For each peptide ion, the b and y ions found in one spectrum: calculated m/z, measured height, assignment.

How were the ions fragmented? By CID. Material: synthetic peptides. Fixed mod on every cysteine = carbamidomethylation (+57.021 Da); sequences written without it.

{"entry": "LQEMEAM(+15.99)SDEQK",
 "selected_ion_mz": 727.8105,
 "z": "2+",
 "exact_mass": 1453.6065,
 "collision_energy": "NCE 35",
 "productMz": [242.15,275.17,371.19,404.21,502.23,519.24,542.72,606.27,607.24,631.28,671.27,702.31,753.31,824.35,849.35,936.38,953.39,1051.41,1084.43,1180.45,1213.47,1308.51],
 "ab": [20,5,18,7,11,12,1,41,11,12,13,12,24,49,20,8,39,15,43,12,100,10],
 "ion": ["b2+","y2+","b3+","y3+","b4+","y4+","y9++","y5+","y10++","b5+","y11++","b6+","y6+","y7+","b7+","b8+","y8+","b9+","y9+","b10+","y10+","b11+"]}

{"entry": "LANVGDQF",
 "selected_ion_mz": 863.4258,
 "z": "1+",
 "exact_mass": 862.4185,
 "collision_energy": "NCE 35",
 "productMz": [294.14,299.17,398.24,409.17,455.26,466.19,565.26,570.29,679.30,698.35,750.34],
 "ab": [5,10,24,2,7,8,52,39,71,100,4],
 "ion": ["y2+","b3+","b4+","y3+","b5+","y4+","y5+","b6+","y6+","b7+","y7+"]}

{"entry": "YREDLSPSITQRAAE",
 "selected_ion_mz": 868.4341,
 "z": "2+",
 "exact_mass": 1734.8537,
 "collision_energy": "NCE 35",
 "productMz": [320.17,394.72,431.21,446.24,449.21,531.27,564.24,574.29,581.79,645.82,675.34,677.33,723.87,759.39,764.36,786.90,788.43,794.91,875.46,948.44,972.51,1059.54,1061.53,1162.57,1172.63,1287.65,1290.63,1416.70],
 "ab": [5,1,2,2,5,2,84,3,2,2,8,12,25,8,21,6,3,28,2,4,43,32,17,3,100,9,5,11],
 "ion": ["b2+","y7++","b7++","y4+","b3+","b9++","b4+","y5+","b10++","b11++","y6+","b5+","b12++","b13++","b6+","y14++","y7+","b14++","y8+","b8+","y9+","y10+","b9+","b10+","y11+","y12+","b11+","y13+"]}

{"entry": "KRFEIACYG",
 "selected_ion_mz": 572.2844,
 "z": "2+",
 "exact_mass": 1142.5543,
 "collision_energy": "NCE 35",
 "productMz": [239.10,285.20,373.22,399.13,432.27,453.24,470.17,508.24,534.77,561.31,583.25,674.40,745.44,859.37,905.47,1015.47],
 "ab": [27,4,4,28,4,42,8,3,100,17,2,46,56,2,18,5],
 "ion": ["y2+","b2+","b6++","y3+","b3+","b7++","y4+","y8++","b8++","b4+","y5+","b5+","b6+","y7+","b7+","y8+"]}

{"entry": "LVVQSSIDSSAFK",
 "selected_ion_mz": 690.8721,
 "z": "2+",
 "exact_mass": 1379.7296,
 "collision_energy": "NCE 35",
 "productMz": [213.16,294.18,312.23,327.66,365.22,440.29,452.25,527.32,535.26,539.28,584.80,614.35,634.33,654.31,727.43,767.39,842.46,854.43,929.49,941.46,1016.53,1069.52,1087.56,1168.58,1234.63],
 "ab": [12,4,12,1,3,9,8,13,10,12,100,5,4,29,6,22,7,38,3,85,1,48,2,45,6],
 "ion": ["b2+","y2+","b3+","y6++","y3+","b4+","y4+","b5+","y10++","y5+","y11++","b6+","y12++","y6+","b7+","y7+","b8+","y8+","b9+","y9+","b10+","y10+","b11+","y11+","b12+"]}

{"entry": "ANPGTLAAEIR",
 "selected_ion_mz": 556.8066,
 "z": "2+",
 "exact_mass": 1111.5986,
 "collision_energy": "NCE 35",
 "productMz": [186.09,288.20,417.25,441.21,464.27,488.28,625.33,672.40,696.37,773.45,825.41,830.47,927.53,938.49],
 "ab": [2,3,3,1,100,6,2,4,2,1,1,1,14,1],
 "ion": ["b2+","y2+","y3+","b5+","y9++","y4+","b7+","y6+","b8+","y7+","b9+","y8+","y9+","b10+"]}

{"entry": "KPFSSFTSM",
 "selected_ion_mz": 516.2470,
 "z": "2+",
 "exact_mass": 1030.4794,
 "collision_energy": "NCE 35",
 "productMz": [150.06,226.15,237.09,338.14,347.68,373.22,398.21,441.72,460.26,485.21,547.29,572.24,659.27,694.36,795.40,806.34,882.44,903.39],
 "ab": [16,8,55,15,1,11,7,49,50,61,8,8,8,39,100,11,91,1],
 "ion": ["y1+","b2+","y2+","y3+","b6++","b3+","b7++","b8++","b4+","y4+","b5+","y5+","y6+","b6+","b7+","y7+","b8+","y8+"]}

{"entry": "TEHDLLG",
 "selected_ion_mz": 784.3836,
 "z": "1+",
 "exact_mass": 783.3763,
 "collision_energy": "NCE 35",
 "productMz": [368.16,483.18,554.29,596.27,709.35],
 "ab": [3,10,11,46,100],
 "ion": ["b3+","b4+","y5+","b5+","b6+"]}